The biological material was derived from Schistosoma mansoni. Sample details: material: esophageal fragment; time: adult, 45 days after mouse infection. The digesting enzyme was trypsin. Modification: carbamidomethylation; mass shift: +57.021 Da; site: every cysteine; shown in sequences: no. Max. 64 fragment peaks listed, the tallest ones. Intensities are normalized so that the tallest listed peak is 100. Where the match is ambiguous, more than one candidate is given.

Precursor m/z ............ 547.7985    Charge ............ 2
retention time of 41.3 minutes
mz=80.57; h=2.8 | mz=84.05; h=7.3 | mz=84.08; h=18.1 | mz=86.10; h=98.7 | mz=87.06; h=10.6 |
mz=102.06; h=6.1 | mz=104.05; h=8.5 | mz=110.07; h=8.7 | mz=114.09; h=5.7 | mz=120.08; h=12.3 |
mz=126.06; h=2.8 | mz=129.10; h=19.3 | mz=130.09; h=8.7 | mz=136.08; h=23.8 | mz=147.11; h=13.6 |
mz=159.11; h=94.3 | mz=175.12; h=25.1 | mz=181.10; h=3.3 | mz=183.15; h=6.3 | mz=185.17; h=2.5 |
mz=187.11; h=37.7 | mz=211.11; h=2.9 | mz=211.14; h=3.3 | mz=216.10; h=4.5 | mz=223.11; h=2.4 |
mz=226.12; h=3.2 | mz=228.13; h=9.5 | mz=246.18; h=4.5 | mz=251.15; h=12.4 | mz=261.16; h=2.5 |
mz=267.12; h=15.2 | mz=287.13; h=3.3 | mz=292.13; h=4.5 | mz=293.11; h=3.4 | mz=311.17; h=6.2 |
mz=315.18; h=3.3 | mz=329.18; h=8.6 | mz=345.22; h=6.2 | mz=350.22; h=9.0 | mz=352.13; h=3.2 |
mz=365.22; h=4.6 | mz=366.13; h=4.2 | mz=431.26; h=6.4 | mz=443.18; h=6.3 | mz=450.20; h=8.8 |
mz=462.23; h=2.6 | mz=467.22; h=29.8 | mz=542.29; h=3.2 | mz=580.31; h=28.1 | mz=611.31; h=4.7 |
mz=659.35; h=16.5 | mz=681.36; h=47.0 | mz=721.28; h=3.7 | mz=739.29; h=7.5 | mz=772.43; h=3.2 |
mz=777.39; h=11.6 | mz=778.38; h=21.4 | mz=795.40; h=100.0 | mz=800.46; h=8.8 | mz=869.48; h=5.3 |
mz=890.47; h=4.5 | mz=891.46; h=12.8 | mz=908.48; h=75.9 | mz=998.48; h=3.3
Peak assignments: y1+ 175.12; y3+ 467.22; y4+ 580.31; y5+ 681.36; y6+ 795.40; y7+ 908.48; b2+ 187.11; y2-NH3+ 287.13; y3-NH3+ 450.20; y6-H2O+ 777.39; y6-NH3+ 778.38; y7-H2O+ 890.47; y7-NH3+ 891.46; a2+ 159.11; int(NT) 216.10; int(IN) 228.13; int(YE) 293.11; int(INT-H2O) 311.17; int(INT) 329.18; Imm-E-H2O 84.05; Imm-L/I 86.10; Imm-N 87.06; Imm-E 102.06; Imm-Y 136.08
Interpretation: SVINTIYER
Match probability: 0.99
Competing matches: n/a
Explained intensity: 72%
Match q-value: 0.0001
Species: Schistosoma mansoni
Precursor neutral mass: 1093.582 Da
Order not fixed by the main ion series: S1-V2, Y7-E8